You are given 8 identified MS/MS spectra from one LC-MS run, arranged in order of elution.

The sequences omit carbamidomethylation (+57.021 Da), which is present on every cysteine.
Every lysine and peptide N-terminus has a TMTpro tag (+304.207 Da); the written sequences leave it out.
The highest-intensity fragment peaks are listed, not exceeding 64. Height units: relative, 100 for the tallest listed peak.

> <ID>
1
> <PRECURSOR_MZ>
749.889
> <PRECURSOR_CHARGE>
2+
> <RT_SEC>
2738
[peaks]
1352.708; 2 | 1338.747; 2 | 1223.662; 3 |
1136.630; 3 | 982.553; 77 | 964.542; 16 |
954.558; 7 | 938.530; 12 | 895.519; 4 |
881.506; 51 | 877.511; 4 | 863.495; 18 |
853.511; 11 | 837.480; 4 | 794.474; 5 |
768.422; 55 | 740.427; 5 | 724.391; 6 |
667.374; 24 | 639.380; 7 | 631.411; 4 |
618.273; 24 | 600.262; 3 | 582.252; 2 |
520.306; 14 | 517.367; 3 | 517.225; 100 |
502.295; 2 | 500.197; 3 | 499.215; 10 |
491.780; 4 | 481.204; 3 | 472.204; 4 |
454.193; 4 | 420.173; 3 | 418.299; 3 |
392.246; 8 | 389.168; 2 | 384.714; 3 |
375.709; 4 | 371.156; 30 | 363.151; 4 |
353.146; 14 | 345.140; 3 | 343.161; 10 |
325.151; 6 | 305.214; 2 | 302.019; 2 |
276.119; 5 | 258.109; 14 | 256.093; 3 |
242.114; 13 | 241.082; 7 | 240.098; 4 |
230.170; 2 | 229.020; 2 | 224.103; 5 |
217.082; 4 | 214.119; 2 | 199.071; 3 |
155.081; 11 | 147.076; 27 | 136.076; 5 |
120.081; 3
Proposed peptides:
1) SQFTITPGSEQ 99%
Share of listed intensity explained: 83%
Cleavages seen: 10 of 10
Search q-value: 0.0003
Specificity: one end was not made by the enzyme
Ion assignments: 120.081 is Imm-F | 147.076 is y_1 | 155.081 is int(PG) | 199.071 is int(SE-H2O) | 217.082 is int(SE) | 224.103 is int(PGS-H2O) | 242.114 is int(PGS) | 258.109 is y_2-H2O | 276.119 is y_2 | 305.214 is cleaved tag | 343.161 is int(TPGS) | 345.140 is y_3-H2O | 363.151 is y_3 | 371.156 is int(PGSE) | 392.246 is b_1 | 420.173 is y_4 | 499.215 is y_5-H2O | 500.197 is y_5-NH3 | 502.295 is b_2-H2O | 517.225 is y_5 | 520.306 is b_2 | 600.262 is y_6-H2O | 618.273 is y_6 | 639.380 is a_3 | 667.374 is b_3 | 740.427 is a_4 | 768.422 is b_4 | 853.511 is a_5 | 863.495 is b_5-H2O | 881.506 is b_5 | 954.558 is a_6 | 964.542 is b_6-H2O | 982.553 is b_6 | 1136.630 is b_8 | 1223.662 is b_9 | 1352.708 is b_10

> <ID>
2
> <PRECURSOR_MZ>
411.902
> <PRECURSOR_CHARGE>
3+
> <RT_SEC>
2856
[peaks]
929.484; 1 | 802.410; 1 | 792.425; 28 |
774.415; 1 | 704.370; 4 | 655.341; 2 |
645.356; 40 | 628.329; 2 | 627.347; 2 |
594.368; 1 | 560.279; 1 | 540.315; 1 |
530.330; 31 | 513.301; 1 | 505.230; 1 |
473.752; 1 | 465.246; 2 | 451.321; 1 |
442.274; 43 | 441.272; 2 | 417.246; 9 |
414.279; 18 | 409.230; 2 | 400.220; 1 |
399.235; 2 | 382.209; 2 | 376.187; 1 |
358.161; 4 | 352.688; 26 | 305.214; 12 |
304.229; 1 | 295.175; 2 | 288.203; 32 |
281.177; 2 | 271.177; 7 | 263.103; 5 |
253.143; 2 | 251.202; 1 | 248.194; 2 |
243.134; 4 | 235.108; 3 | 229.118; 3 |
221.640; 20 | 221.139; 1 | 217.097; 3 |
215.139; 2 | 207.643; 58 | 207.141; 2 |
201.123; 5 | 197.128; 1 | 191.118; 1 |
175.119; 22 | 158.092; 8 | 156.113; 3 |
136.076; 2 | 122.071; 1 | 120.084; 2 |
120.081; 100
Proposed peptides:
1) HFDLELR 99%
Share of listed intensity explained: 82%
Cleavages seen: 6 of 6
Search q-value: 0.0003
Specificity: one end was not made by the enzyme
Ion assignments: 120.081 is Imm-F | 158.092 is y_1-NH3 | 175.119 is y_1 | 201.123 is int(DL-CO) | 215.139 is int(LE-CO) | 221.640 is b_1++ | 229.118 is int(DL) | 235.108 is int(FD-CO) | 243.134 is int(LE) | 263.103 is int(FD) | 271.177 is y_2-NH3 | 288.203 is y_2 | 295.175 is b_2++ | 305.214 is cleaved tag | 352.688 is b_3++ | 358.161 is int(DLE) | 376.187 is int(FDL) | 399.235 is y_3-H2O | 400.220 is y_3-NH3 | 409.230 is b_4++ | 414.279 is a_1 | 417.246 is y_3 | 442.274 is b_1 | 473.752 is b_5++ | 505.230 is int(FDLE) | 513.301 is y_4-NH3 | 530.330 is y_4 | 627.347 is y_5-H2O | 628.329 is y_5-NH3 | 645.356 is y_5 | 704.370 is b_3 | 774.415 is y_6-H2O | 792.425 is y_6

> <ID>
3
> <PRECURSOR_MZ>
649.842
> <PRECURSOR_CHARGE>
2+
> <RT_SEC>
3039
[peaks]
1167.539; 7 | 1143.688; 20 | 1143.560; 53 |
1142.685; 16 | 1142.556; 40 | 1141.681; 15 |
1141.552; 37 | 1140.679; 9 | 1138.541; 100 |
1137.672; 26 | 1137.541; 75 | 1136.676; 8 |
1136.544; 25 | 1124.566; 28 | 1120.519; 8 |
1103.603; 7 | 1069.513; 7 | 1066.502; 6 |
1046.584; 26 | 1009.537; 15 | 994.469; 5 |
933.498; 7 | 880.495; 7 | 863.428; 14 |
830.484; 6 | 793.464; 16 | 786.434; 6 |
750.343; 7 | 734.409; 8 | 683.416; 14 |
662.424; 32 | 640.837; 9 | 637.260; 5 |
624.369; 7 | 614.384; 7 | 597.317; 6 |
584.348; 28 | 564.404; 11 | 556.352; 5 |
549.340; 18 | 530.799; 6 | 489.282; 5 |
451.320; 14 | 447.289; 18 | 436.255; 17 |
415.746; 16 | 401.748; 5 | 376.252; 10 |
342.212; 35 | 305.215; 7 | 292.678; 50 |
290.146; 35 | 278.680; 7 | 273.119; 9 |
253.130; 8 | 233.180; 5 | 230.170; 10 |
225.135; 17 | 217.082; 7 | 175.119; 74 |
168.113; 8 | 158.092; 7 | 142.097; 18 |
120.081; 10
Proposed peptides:
1) MLIMSEDR 99%
Share of listed intensity explained: 26%
Cleavages seen: 7 of 7
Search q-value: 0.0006
Specificity: one end was not made by the enzyme
Ion assignments: 158.092 is y_1-NH3 | 175.119 is y_1 | 273.119 is y_2-NH3 | 290.146 is y_2 | 305.215 is cleaved tag | 436.255 is b_1 | 549.340 is b_2 | 637.260 is y_5 | 640.837 is precursor-H2O++ | 662.424 is b_3 | 750.343 is y_6 | 793.464 is b_4 | 863.428 is y_7 | 880.495 is b_5 | 1009.537 is b_6 | 1124.566 is b_7

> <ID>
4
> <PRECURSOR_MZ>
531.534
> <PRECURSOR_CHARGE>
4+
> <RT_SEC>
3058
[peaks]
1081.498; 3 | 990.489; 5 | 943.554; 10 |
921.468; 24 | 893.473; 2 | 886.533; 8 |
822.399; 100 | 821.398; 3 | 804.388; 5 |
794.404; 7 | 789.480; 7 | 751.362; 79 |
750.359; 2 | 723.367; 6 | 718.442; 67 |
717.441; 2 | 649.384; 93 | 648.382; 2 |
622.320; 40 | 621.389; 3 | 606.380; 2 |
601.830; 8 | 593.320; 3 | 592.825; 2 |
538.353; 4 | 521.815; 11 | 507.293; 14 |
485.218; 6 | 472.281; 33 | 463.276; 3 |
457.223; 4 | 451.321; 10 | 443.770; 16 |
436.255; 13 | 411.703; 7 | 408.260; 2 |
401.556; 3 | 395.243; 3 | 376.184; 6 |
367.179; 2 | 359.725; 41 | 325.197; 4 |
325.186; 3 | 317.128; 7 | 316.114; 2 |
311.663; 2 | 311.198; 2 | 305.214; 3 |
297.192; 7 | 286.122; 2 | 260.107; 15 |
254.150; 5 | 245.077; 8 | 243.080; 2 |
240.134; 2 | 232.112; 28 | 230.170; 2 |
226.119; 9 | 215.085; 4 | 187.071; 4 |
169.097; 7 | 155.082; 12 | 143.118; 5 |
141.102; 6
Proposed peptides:
1) MADEAVCVGPAPT[Dehydrated]SK 85%
Share of listed intensity explained: 79%
Cleavages seen: 14 of 14
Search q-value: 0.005
Ion assignments: 141.102 is int(PA-CO) | 155.082 is int(GP) | 169.097 is int(PA) | 187.071 is int(AD) | 226.119 is int(GPA) | 232.112 is int(VC-CO) | 245.077 is int(DE) | 254.150 is int(VGP) | 260.107 is int(VC) | 305.214 is cleaved tag | 311.198 is y_3++ | 316.114 is int(ADE) | 317.128 is int(CVG) | 325.186 is int(VGPA) | 359.725 is y_4++ | 395.243 is y_5++ | 408.260 is a_1 | 436.255 is b_1 | 443.770 is y_6++ | 451.321 is y_1 | 463.276 is y_7-H2O++ | 472.281 is y_7++ | 507.293 is b_2 | 521.815 is y_8++ | 538.353 is y_2 | 592.825 is y_9-H2O++ | 593.320 is y_9-NH3++ | 601.830 is y_9++ | 621.389 is y_3 | 622.320 is b_3 | 718.442 is y_4 | 723.367 is a_4 | 751.362 is b_4 | 789.480 is y_5 | 794.404 is a_5 | 804.388 is b_5-H2O | 822.399 is b_5 | 886.533 is y_6 | 893.473 is a_6 | 921.468 is b_6 | 943.554 is y_7 | 1081.498 is b_7

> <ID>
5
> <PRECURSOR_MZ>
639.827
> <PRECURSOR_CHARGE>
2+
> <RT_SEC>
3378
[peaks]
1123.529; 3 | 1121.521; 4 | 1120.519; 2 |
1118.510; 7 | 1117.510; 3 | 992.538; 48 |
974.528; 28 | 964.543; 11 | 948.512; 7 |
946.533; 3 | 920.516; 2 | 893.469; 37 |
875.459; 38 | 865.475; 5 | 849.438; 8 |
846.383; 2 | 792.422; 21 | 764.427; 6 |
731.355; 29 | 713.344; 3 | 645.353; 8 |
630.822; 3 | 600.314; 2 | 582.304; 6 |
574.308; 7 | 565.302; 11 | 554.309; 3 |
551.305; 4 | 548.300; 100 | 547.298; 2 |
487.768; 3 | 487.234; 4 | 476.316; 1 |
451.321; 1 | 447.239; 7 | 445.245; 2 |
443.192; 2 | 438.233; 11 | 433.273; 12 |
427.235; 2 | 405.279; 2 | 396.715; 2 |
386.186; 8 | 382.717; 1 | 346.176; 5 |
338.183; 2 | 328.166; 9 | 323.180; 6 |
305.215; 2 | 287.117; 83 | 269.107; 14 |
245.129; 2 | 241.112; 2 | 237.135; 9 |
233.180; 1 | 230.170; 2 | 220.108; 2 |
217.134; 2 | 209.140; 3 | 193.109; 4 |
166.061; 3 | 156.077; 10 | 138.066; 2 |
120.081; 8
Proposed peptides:
1) QDPFTVHM 99%
Share of listed intensity explained: 81%
Cleavages seen: 7 of 7
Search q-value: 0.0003
Specificity: one end was not made by the enzyme
Ion assignments: 120.081 is Imm-F | 209.140 is int(VH-CO) | 217.134 is int(PF-CO) | 237.135 is int(VH) | 245.129 is int(PF) | 269.107 is y_2-H2O | 287.117 is y_2 | 305.215 is cleaved tag | 328.166 is int(PFT-H2O) | 338.183 is int(TVH) | 346.176 is int(PFT) | 386.186 is y_3 | 405.279 is a_1 | 433.273 is b_1 | 445.245 is int(PFTV) | 487.234 is y_4 | 548.300 is b_2 | 565.302 is b_7++ | 582.304 is int(PFTVH) | 630.822 is precursor-H2O++ | 645.353 is b_3 | 713.344 is y_6-H2O | 731.355 is y_6 | 764.427 is a_4 | 792.422 is b_4 | 846.383 is y_7 | 865.475 is a_5 | 875.459 is b_5-H2O | 893.469 is b_5 | 964.543 is a_6 | 974.528 is b_6-H2O | 992.538 is b_6

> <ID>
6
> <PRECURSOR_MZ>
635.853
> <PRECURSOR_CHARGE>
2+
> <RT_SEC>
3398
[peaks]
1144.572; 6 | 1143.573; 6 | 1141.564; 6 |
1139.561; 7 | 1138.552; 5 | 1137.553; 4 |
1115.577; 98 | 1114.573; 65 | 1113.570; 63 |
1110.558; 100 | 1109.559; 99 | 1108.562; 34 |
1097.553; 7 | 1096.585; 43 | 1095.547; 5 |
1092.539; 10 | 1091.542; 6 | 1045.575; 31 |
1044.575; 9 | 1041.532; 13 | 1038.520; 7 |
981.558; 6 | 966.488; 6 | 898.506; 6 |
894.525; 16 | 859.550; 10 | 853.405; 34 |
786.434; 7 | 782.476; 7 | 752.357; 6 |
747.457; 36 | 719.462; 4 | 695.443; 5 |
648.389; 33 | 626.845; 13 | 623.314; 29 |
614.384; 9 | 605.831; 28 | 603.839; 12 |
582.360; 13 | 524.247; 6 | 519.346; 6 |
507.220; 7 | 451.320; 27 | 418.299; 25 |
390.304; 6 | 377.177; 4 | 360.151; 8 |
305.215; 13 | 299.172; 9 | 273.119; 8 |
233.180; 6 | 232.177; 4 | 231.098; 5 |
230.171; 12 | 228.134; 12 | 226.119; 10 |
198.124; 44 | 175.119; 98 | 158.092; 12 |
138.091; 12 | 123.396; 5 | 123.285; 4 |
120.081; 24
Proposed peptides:
1) ITEVFSDR 99%
Share of listed intensity explained: 35%
Cleavages seen: 7 of 7
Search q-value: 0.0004
Specificity: one end was not made by the enzyme
Ion assignments: 120.081 is Imm-F | 158.092 is y_1-NH3 | 175.119 is y_1 | 273.119 is y_2-NH3 | 305.215 is cleaved tag | 360.151 is y_3-NH3 | 377.177 is y_3 | 390.304 is a_1 | 418.299 is b_1 | 507.220 is y_4-NH3 | 519.346 is b_2 | 524.247 is y_4 | 623.314 is y_5 | 626.845 is precursor-H2O++ | 648.389 is b_3 | 719.462 is a_4 | 747.457 is b_4 | 752.357 is y_6 | 853.405 is y_7 | 894.525 is b_5 | 981.558 is b_6 | 1096.585 is b_7

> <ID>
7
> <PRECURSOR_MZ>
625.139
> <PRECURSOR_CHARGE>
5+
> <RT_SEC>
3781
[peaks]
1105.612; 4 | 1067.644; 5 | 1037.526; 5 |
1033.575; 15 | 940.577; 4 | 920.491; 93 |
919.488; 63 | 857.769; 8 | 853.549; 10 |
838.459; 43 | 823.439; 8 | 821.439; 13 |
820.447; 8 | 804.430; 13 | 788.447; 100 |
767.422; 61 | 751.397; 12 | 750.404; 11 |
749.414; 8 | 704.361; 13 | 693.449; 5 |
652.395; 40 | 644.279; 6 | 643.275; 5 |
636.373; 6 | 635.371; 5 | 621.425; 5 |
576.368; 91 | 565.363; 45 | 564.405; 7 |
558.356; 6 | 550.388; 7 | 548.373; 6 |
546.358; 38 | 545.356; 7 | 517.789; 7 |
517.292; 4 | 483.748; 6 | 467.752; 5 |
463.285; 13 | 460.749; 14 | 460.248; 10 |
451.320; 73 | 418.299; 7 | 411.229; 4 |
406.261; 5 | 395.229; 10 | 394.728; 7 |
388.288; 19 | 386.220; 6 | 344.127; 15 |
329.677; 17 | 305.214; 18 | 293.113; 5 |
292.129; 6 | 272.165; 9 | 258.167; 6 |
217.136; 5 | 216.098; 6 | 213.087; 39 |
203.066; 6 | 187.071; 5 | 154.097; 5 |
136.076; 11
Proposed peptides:
1) THDLYIQSHISENREEIEAVK via the M+2 peak 90%
Share of listed intensity explained: 24%
Cleavages seen: 9 of 20
Ion assignments: 136.076 is Imm-Y | 272.165 is b_2++ | 305.214 is cleaved tag | 329.677 is b_3++ | 386.220 is b_4++ | 406.261 is b_1 | 451.320 is y_1 | 467.752 is b_5++ | 550.388 is y_2 | 621.425 is y_3 | 804.430 is y_11++ | 821.439 is y_18+++ | 920.491 is y_13-H2O++

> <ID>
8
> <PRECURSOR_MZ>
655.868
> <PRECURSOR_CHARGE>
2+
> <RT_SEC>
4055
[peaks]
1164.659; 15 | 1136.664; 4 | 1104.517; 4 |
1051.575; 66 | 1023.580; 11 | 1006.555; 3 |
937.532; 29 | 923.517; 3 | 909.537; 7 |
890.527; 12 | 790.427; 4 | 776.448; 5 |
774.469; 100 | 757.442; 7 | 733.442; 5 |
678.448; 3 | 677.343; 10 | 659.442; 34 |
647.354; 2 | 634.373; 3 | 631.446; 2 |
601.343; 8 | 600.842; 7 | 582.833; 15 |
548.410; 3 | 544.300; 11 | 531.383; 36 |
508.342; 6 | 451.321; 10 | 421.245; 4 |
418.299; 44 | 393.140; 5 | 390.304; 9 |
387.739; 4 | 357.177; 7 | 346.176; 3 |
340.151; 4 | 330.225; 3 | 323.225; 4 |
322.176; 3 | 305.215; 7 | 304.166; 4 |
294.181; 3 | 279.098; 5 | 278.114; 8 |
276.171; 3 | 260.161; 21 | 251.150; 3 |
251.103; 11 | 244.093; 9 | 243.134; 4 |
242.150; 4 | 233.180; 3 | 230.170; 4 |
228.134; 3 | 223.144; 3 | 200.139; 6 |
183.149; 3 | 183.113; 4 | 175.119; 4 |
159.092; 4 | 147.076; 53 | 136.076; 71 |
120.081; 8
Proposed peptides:
1) ILQDYNLQ 99%
Share of listed intensity explained: 76%
Cleavages seen: 7 of 7
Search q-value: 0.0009
Specificity: one end was not made by the enzyme
Ion assignments: 136.076 is Imm-Y | 147.076 is y_1 | 200.139 is int(NL-CO) | 228.134 is int(NL) | 242.150 is y_2-H2O | 243.134 is y_2-NH3 | 244.093 is int(QD) | 251.103 is int(DY-CO) | 260.161 is y_2 | 278.114 is int(YN) | 279.098 is int(DY) | 305.215 is cleaved tag | 357.177 is y_3-NH3 | 390.304 is a_1 | 393.140 is int(DYN) | 418.299 is b_1 | 531.383 is b_2 | 631.446 is a_3 | 647.354 is precursor-NH3++ | 659.442 is b_3 | 757.442 is b_4-NH3 | 774.469 is b_4 | 909.537 is a_5 | 937.532 is b_5 | 1023.580 is a_6 | 1051.575 is b_6 | 1136.664 is a_7 | 1164.659 is b_7

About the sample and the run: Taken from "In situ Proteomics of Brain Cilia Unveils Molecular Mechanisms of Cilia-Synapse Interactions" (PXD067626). Species of origin: Mus musculus. The sample: extract: streptavidin-enriched biotinylated proteins; fraction: fraction 5. Protein cleavage by trypsin. Fragmentation was done with HCD.